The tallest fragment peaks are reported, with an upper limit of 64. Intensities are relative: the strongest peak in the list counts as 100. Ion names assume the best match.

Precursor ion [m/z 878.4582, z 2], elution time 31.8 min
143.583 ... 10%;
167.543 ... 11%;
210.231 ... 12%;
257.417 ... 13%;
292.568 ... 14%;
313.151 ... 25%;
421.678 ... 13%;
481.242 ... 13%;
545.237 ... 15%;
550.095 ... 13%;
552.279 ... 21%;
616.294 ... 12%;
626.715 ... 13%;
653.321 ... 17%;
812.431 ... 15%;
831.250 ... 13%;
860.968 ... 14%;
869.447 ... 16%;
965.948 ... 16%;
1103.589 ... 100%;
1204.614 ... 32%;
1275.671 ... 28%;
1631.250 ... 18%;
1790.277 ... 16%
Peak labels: 1103.59 is y(11), 1204.61 is y(12) +T, 1275.67 is y(13) +A, 313.15 is b(4), 481.24 is b(6) +PA, 552.28 is b(7) +A, 653.32 is b(8) +T, 869.45 is parent-H2O(2+)
Leading candidate: SPAGPAATPAQAQAASTPR(+6.02) [60%]

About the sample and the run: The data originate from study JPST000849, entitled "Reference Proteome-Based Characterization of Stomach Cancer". The specimen is from Homo sapiens. Proteins were cut into peptides with trypsin. MS2 spectra: HCD, acquired on Q Exactive.